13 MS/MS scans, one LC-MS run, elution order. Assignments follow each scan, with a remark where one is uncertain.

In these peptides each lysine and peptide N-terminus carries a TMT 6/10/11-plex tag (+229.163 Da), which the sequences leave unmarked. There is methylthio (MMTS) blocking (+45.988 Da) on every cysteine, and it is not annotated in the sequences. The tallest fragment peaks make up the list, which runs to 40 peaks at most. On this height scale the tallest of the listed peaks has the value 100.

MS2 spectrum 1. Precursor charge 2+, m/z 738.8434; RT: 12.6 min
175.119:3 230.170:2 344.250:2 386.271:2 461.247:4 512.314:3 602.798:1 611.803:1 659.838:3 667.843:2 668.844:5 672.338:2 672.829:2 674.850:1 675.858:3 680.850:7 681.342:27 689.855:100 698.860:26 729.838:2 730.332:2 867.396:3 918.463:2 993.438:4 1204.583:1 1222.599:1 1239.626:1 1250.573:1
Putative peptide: RGS[Phospho]YNEATNR
Estimated probability: 90%
Modified residues: phosphorylation on S3 | Protein match: Sialidase-2 (Neu2, Q9JMH3) | Protein's organism: Mus musculus | Measured neutral mass: 1475.672 Da
Matched peaks:
175.119,y1
230.170,whole tag
386.271,b1
461.247,y4
512.314,b3-H3PO4
602.798,b9-H3PO4++
689.855,parent-H3PO4++
729.838,parent-H2O++
730.332,parent-NH3++
867.396,y7
918.463,b6-H3PO4
993.438,y9-H3PO4
1204.583,b9-H3PO4

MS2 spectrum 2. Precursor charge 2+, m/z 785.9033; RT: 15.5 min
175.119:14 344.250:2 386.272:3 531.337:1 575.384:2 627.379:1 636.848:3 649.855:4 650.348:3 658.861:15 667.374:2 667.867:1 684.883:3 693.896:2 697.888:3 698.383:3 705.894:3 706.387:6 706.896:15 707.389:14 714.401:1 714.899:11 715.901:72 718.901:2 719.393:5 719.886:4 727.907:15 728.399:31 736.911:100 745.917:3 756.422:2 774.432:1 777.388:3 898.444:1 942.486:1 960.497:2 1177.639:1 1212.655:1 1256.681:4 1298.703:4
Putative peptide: RATSEGES[Phospho]LRR
Estimated probability: 80%
Lower-ranked matches: RATS[Phospho]EGESLRR 5%; something unlisted 15%
Protein match: Striated muscle-specific serine/threonine-protein kinase (Speg, Q62407) | Protein's organism: Mus musculus | Measured neutral mass: 1569.792 Da
Matched peaks (first sequence):
175.119,y1
386.272,b1
627.379,b4-H2O
649.855,b10-H3PO4++
736.911,parent-H3PO4++
756.422,b5-H2O
774.432,b5
777.388,parent-NH3++
942.486,b7-H2O
960.497,b7
1298.703,b10-H3PO4

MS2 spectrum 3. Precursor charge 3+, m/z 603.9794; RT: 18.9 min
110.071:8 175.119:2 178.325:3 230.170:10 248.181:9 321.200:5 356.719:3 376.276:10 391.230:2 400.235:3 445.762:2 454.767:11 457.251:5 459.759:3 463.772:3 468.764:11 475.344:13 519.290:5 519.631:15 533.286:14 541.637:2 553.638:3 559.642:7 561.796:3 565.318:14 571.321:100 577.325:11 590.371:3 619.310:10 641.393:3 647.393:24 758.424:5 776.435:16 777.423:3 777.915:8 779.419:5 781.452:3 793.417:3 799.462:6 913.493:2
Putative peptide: RSVS[Phospho]ASHEGDVK
Estimated probability: 55%
Lower-ranked matches: RS[Phospho]VSASHEGDVK 40%
Protein match: Delta(14)-sterol reductase LBR (Lbr, Q3U9G9) | Protein's organism: Mus musculus | Measured neutral mass: 1808.916 Da
Matched peaks (first sequence):
110.071,imm. H
230.170,whole tag
321.200,b4-H3PO4++
356.719,b5-H3PO4++
376.276,y1
400.235,b6-H3PO4++
457.251,y6++
468.764,b7-H3PO4++
475.344,y2
533.286,b8-H3PO4++
561.796,b9-H3PO4++
571.321,parent-H3PO4+++
590.371,y3
619.310,b10-H3PO4++
641.393,b4-H3PO4
647.393,y4
758.424,y5-H2O
776.435,y5
799.462,b6-H3PO4
913.493,y6

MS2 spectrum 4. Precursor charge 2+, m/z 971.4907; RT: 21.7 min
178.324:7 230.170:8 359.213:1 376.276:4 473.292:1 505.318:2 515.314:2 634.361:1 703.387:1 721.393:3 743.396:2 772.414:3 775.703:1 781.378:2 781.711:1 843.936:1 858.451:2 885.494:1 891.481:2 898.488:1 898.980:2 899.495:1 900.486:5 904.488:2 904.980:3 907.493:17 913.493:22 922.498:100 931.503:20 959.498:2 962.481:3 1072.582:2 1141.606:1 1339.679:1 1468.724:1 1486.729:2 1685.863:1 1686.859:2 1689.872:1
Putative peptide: ERTSS[Phospho]LTHSEEK
Estimated probability: 85%
Lower-ranked matches: ERTS[Phospho]SLTHSEEK 10%; ERT[Phospho]SSLTHSEEK 5%
Modified residues: phosphorylation on S5 | Protein match: Ran-binding protein 3 (Ranbp3, Q9CT10) | Protein's organism: Mus musculus | Measured neutral mass: 1940.967 Da
Matched peaks (first sequence):
230.170,whole tag
359.213,b1
376.276,y1
505.318,y2
515.314,b2
634.361,y3
703.387,b4
721.393,y4
743.396,y11-H3PO4++
772.414,b5-H3PO4
858.451,y5
885.494,b6-H3PO4
922.498,parent-H3PO4++
959.498,y6
962.481,parent-H2O++
1072.582,y7
1141.606,y8-H3PO4
1339.679,b10-H3PO4
1468.724,b11-H3PO4

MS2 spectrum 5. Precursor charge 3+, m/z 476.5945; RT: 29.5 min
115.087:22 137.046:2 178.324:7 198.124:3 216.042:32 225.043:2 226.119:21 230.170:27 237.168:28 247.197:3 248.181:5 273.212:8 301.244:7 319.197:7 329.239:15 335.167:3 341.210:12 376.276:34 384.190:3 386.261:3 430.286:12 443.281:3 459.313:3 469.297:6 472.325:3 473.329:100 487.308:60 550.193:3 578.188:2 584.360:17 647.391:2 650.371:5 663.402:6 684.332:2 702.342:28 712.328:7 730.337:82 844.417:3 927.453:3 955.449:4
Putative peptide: VTGY[Phospho]PQPK
Estimated probability: 99%
Modified residues: phosphorylation on Y4 | Protein match: Titin (Ttn, A2ASS6) | Protein's organism: Mus musculus | Measured neutral mass: 1426.762 Da
Matched peaks:
198.124,internal-PQ-CO
216.042,imm. Y(ph)
226.119,internal-PQ
230.170,whole tag
237.168,y2++
301.244,a1
329.239,b1
341.210,y4-NH3++
376.276,y1
430.286,b2
459.313,a3
469.297,b3-H2O
473.329,y2
487.308,b3
584.360,y3-NH3
702.342,a4
712.328,b4-H2O
730.337,b4
927.453,a6
955.449,b6

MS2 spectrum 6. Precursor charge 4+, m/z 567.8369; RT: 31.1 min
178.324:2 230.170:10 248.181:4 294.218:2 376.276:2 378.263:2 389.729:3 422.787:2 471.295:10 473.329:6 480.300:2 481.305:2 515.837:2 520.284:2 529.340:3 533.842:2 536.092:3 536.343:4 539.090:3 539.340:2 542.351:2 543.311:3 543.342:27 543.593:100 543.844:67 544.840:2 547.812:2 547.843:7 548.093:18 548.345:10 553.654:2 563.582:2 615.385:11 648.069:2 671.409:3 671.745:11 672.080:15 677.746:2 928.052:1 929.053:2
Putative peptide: KVS[Phospho]ADGAAKAEPK
Estimated probability: 99%
Modified residues: phosphorylation on S3 | Protein match: Non-histone chromosomal protein HMG-14 (Hmgn1, P18608) | Protein's organism: Mus musculus | Measured neutral mass: 2267.318 Da
Matched peaks:
230.170,whole tag
294.218,b1++
376.276,y1
378.263,b3-H3PO4++
471.295,b5-H3PO4++
473.329,y2
515.837,y5++
520.284,b5++
542.351,y6-H2O++
543.342,parent-H3PO4++++
563.582,parent-NH3++++
615.385,y8++

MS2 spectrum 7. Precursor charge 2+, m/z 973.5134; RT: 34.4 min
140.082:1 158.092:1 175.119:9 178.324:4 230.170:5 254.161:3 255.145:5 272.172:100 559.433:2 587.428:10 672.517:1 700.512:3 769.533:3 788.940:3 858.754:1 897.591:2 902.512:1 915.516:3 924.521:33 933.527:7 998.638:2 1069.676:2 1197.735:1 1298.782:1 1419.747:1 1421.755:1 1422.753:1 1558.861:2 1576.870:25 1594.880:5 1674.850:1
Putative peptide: KIS[Phospho]QTAQTYDPR
Estimated probability: 90%
Lower-ranked matches: KISQT[Phospho]AQTYDPR 10%
Modified residues: phosphorylation on S3 | Protein match: Ryanodine receptor 1 (Ryr1, E9PZQ0) | Protein's organism: Mus musculus | Measured neutral mass: 1945.012 Da
Matched peaks (first sequence):
158.092,y1-NH3
175.119,y1
230.170,whole tag
254.161,y2-H2O
255.145,y2-NH3
272.172,y2
559.433,a1
587.428,b1
672.517,a2
700.512,b2
769.533,b3-H3PO4
788.940,b10-H3PO4++
897.591,b4-H3PO4
924.521,parent-H3PO4++
998.638,b5-H3PO4
1069.676,b6-H3PO4
1197.735,b7-H3PO4
1298.782,b8-H3PO4
1576.870,b10-H3PO4
1674.850,b10

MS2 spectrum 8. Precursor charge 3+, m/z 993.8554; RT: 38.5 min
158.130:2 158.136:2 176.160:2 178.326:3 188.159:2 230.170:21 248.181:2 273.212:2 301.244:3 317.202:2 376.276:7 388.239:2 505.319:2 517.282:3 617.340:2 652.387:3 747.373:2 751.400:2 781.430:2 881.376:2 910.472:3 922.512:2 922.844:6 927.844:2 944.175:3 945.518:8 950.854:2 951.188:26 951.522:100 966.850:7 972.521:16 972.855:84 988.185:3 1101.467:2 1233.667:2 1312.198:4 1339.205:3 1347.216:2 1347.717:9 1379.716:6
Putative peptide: SAETEKEM[Oxidation]ANM[Oxidation]KEEFEK
Estimated probability: 90%
Modified residues: oxidation on M8 and oxidation on M11 | Protein match: Myosin-1 (Myh1, Q5SX40) | Protein's organism: Mus musculus | Measured neutral mass: 2978.544 Da
Matched peaks:
230.170,whole tag
317.202,b1
376.276,y1
388.239,b2
505.319,y2
517.282,b3
617.340,b7++
652.387,y3
747.373,b5
781.430,y4
910.472,y5
972.521,parent-CH4SO+++
988.185,parent-NH3+++
1233.667,b7

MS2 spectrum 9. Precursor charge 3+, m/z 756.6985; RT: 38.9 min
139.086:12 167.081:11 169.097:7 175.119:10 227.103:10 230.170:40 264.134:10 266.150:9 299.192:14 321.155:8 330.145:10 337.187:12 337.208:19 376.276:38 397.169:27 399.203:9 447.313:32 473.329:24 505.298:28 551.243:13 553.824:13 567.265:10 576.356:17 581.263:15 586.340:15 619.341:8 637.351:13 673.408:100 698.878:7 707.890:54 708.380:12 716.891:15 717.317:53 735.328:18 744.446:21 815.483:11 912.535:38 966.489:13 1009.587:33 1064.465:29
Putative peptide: S[Phospho]PGPSPYS[Phospho]PPPAAPEAK
Estimated probability: 90%
Lower-ranked matches: S[Phospho]PGPSPY[Phospho]SPPPAAPEAK 5%
Modified residues: phosphorylation on S1 and phosphorylation on S8 | Protein match: Proline-rich protein 33 (Prr33, Q8C494) | Protein's organism: Mus musculus | Measured neutral mass: 2267.074 Da
Matched peaks (first sequence):
169.097,internal-PA
227.103,internal-PE
230.170,whole tag
266.150,internal-PPA
337.187,internal-PPAA
337.208,y4++
376.276,y1
397.169,b1
447.313,y2
505.298,y8++
551.243,b3
553.824,y9++
576.356,y3
637.351,b5-H3PO4
673.408,y4
717.317,b5-H2O
735.328,b5
744.446,y5
815.483,y6
912.535,y7
1009.587,y8
1064.465,b8-H3PO4

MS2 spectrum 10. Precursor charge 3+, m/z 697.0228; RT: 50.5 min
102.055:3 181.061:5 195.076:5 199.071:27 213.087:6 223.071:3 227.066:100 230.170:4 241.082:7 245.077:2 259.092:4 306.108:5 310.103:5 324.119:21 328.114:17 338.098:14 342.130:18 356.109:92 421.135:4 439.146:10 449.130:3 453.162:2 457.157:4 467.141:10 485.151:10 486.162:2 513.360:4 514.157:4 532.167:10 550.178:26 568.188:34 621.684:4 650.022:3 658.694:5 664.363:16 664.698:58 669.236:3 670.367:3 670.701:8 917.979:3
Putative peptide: LLGPPRELST[Phospho]PERGEE
Estimated probability: 30%
Lower-ranked matches: LLGPPRELS[Phospho]TPERGEE 30%; something unlisted 40%
Measured neutral mass: 2088.047 Da
Matched peaks (first sequence):
102.055,imm. E
230.170,whole tag
259.092,y2-H2O
513.360,b3
664.363,parent-H3PO4+++

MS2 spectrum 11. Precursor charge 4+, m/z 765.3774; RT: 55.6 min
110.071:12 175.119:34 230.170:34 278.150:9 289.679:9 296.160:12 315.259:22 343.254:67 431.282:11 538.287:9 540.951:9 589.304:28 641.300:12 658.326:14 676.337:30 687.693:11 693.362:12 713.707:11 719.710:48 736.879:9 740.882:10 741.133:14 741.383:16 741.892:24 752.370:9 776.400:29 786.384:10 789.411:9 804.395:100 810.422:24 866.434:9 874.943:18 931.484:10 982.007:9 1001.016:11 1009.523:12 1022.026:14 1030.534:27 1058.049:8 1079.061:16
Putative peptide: IPCSQPPTIEHGSINLPRSS[Phospho]EERR
Estimated probability: 80%
Lower-ranked matches: IPCSQPPTIEHGS[Phospho]INLPRSSEERR 10%
Protein match: Complement factor H (Cfh, P06909) | Protein's organism: Mus musculus | Measured neutral mass: 3057.480 Da
Matched peaks (first sequence):
110.071,imm. H
175.119,y1
230.170,whole tag
278.150,internal-PPT-H2O
296.160,internal-PPT
315.259,a1
343.254,b1
538.287,internal-PPTIE
589.304,b3
658.326,b4-H2O
676.337,b4
740.882,parent-H3PO4++++
741.133,parent-H3PO4++++ isotope
741.383,parent-H3PO4++++ 2nd isotope
741.892,y13-H3PO4++
752.370,y19+++
776.400,a5
786.384,b5-H2O
804.395,b5
810.422,y14-H3PO4++
874.943,y15-H3PO4++
931.484,y16-H3PO4++
982.007,b16++
1030.534,b17++
1079.061,y19-H3PO4++

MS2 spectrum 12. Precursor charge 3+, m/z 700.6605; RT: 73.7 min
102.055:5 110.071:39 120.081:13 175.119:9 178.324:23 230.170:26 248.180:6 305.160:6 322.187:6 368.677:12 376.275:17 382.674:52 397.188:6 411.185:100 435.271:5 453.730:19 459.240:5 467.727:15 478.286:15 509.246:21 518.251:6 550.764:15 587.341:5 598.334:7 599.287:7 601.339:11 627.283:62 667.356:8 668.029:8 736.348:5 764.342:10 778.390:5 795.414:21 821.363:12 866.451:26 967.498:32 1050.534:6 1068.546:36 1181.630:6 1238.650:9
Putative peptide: FTCHGLTTAQS[Phospho]YIFR
Estimated probability: 99%
Modified residues: phosphorylation on S11 | Protein match: Myomesin-1 (Myom1, Q62234) | Protein's organism: Mus musculus | Measured neutral mass: 2098.960 Da
Matched peaks:
110.071,imm. H
120.081,imm. F
175.119,y1
230.170,whole tag
305.160,y2-NH3
322.187,y2
382.674,b4++
411.185,b5++
435.271,y3
467.727,b6++
478.286,b2
509.246,b7-H2O++
518.251,b7++
598.334,y4
599.287,a3
627.283,b3
667.356,y5-H3PO4
736.348,a4
764.342,b4
795.414,y6-H3PO4
821.363,b5
866.451,y7-H3PO4
967.498,y8-H3PO4
1068.546,y9-H3PO4
1181.630,y10-H3PO4
1238.650,y11-H3PO4

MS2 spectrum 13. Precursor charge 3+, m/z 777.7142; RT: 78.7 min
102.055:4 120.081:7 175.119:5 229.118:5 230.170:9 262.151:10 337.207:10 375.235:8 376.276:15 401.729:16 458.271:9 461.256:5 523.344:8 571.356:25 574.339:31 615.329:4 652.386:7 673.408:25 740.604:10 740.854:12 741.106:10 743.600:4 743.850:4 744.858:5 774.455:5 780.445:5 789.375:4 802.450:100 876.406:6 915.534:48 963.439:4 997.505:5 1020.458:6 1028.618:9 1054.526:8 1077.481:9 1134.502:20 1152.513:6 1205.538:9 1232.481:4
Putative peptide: SGSIVELLAGGGSSCS[Phospho]PVLSR
Estimated probability: 90%
Lower-ranked matches: SGSIVELLAGGGSS[Phospho]CSPVLSR 5%
Modified residues: phosphorylation on S16 | Protein match: Huntingtin (Htt, P42859) | Protein's organism: Mus musculus | Measured neutral mass: 2330.121 Da
Matched peaks (first sequence):
102.055,imm. E
175.119,y1
229.118,internal-VE
230.170,whole tag
262.151,y2
375.235,y3
461.256,b3
571.356,y5
574.339,b4
673.408,b5
774.455,a6
789.375,y7-H3PO4
802.450,b6
876.406,y8-H3PO4
915.534,b7
963.439,y9-H3PO4
1020.458,y10-H3PO4
1028.618,b8
1077.481,y11-H3PO4
1134.502,y12-H3PO4
1205.538,y13-H3PO4
1232.481,y12

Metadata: Sample species: Mus musculus. The sample: strain: C57BL/6J; material: quadriceps muscle; extract: TiO2 phosphopeptide enrichment (acetyl-lysine flow-through); sex: male; mixed groups: young, aged, aged + Corylin, pooled reference. The protease used was trypsin. For these measurements the instrument was Orbitrap Fusion Lumos.